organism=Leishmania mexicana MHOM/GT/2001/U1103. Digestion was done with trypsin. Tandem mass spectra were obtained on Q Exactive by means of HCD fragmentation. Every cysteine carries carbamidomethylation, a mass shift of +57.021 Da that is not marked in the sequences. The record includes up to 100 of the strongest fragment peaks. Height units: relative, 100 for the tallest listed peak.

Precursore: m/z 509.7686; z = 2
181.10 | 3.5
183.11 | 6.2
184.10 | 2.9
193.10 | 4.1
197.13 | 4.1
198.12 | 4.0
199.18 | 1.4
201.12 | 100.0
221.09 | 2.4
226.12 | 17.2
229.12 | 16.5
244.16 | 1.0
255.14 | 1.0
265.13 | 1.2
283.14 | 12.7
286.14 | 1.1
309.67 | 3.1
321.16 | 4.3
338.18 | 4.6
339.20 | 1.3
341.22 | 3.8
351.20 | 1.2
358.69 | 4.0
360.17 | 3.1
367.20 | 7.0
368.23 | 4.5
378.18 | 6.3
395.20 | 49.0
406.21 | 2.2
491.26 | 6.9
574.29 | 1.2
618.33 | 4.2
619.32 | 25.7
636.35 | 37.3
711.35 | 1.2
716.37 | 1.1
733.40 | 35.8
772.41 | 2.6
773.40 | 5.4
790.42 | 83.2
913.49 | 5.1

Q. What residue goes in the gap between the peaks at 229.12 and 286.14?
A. A gap of 57.02 fits glycine (G), residue mass 57.02.

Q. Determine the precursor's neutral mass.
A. Applying (m/z − 1.00728) × 2 yields 1017.523 Da.

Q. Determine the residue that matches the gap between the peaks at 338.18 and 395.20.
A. A residue mass of 57.02, that of glycine (G), matches the observed gap of 57.02.

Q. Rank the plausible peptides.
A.
1. DLGPQIGYR 99%

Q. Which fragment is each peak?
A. 201.12 is a2, 790.42 is y7, 395.20 is y3, 636.35 is y5, 733.40 is y6, 619.32 is y5-NH3, 226.12 is internal-PQ, 229.12 is b2, 283.14 is internal-GPQ, 367.20 is y6^2, 491.26 is y4-NH3, 378.18 is y3-NH3, 773.40 is y7-NH3, 338.18 is y2, 321.16 is y2-NH3, 193.10 is internal-GY-CO, 358.69 is y6-NH3^2, 198.12 is internal-PQ-CO, 221.09 is internal-GY, 339.20 is internal-PQI, 286.14 is b3, 716.37 is y6-NH3

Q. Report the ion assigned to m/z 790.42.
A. The annotation at m/z 790.42 is y7, which stands for the last 7 residues (GPQIGYR), charge 1+.

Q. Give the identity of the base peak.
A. For m/z 201.12, the assignment is a2: the first 2 residues (DL), charge 1+, minus CO.